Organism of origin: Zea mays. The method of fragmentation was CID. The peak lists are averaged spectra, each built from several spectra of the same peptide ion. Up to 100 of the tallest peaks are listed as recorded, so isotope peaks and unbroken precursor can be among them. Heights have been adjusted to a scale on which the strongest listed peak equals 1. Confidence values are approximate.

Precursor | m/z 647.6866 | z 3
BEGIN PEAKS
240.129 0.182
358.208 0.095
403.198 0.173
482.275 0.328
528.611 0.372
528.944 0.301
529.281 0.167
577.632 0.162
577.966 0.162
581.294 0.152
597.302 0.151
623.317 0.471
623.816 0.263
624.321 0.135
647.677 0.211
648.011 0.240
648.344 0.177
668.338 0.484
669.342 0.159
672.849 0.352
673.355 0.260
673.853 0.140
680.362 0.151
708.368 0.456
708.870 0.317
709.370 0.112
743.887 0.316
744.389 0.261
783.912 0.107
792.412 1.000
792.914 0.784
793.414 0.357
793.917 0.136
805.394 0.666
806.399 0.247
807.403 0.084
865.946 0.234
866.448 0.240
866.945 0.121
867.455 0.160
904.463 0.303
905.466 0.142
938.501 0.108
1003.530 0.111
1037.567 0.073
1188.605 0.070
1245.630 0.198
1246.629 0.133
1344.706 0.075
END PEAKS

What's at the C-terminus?
Arginine [R].

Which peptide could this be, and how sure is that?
{"LPFPAAVGGGAVVHADHIGR": "99%"}

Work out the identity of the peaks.
240.13 internal-PAA | 358.21 b3 | 403.20 y7^2 | 482.28 y4 | 528.61 y17^3 | 528.94 y17^3 isotope | 529.28 y17^3 2nd isotope | 577.63 y18^3 | 577.97 y18^3 isotope | 597.30 y5 | 623.32 y13^2 | 623.82 y13^2 isotope | 624.32 y13^2 2nd isotope | 647.68 precursor^3 | 648.01 precursor^3 isotope | 648.34 precursor^3 2nd isotope | 668.34 y6 | 669.34 y6 isotope | 708.37 y15^2 | 708.87 y15^2 isotope | 709.37 y15^2 2nd isotope | 743.89 y16^2 | 744.39 y16^2 isotope | 792.41 y17^2 | 792.91 y17^2 isotope | 793.41 y17^2 2nd isotope | 793.92 y17^2 3rd isotope | 805.39 y7 | 806.40 y7 isotope | 807.40 y7 2nd isotope | 865.95 y18^2 | 866.45 y18^2 isotope | 866.95 y18^2 2nd isotope | 867.46 y18^2 3rd isotope | 904.46 y8 | 905.47 y8 isotope | 938.50 b11 | 1003.53 y9 | 1037.57 b12 | 1188.61 y12 | 1245.63 y13 | 1246.63 y13 isotope